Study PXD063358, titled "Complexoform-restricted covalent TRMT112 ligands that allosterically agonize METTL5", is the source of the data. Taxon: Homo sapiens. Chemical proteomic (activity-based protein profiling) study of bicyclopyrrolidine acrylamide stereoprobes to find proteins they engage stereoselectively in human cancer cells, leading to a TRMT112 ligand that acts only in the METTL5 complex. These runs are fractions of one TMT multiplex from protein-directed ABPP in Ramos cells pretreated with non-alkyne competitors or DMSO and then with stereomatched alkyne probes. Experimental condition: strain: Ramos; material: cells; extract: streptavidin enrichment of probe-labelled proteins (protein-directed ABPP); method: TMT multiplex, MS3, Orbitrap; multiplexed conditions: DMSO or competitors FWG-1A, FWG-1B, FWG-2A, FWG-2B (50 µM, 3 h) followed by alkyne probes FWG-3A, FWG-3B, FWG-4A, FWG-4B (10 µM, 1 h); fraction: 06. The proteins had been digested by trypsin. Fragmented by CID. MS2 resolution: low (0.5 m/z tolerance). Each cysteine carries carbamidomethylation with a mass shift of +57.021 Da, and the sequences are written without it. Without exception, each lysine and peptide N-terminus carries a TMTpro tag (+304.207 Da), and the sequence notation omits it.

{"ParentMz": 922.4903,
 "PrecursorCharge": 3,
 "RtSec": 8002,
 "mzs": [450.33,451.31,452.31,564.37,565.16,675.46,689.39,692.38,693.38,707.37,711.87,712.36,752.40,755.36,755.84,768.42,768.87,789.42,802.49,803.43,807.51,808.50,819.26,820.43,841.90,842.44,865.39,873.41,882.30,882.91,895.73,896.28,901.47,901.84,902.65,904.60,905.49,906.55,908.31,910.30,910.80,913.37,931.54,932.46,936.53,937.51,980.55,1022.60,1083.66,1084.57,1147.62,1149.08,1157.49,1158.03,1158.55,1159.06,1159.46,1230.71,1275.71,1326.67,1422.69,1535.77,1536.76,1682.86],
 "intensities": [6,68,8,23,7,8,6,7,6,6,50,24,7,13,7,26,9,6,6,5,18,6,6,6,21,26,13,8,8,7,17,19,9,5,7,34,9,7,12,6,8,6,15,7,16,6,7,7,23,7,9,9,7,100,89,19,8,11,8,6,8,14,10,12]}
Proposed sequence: QQQLESEQFLFFEDQLK - 0.99
Chemical formula: C114[13C]14H195N25[15N]4O38
Calculated monoisotopic mass: 2764.4569 Da
Share of listed intensity explained: 55%
Bond coverage: 13 of 16
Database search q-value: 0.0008
Organism: Homo sapiens
Ions assigned:
451.31,y(1)
564.37,y(2)
692.38,y(3)
807.51,y(4)
936.53,y(5)
1083.66,y(6)
1230.71,y(7)
689.39,b(3)
802.49,b(4)
931.54,b(5)
1147.62,b(7)
1275.71,b(8)
1422.69,b(9)
711.87,b(9)^2
1535.77,b(10)
768.42,b(10)^2
1682.86,b(11)
841.90,b(11)^2
1158.03,b(16)^2
675.46,y(3)-NH3
789.42,y(4)-H2O
865.39,y(11)-H2O^2
1149.08,b(16)-H2O^2
452.31,y(1) iso1
808.50,y(4) iso1
932.46,b(5) iso1
937.51,y(5) iso1
1084.57,y(6) iso1
1536.76,b(10) iso1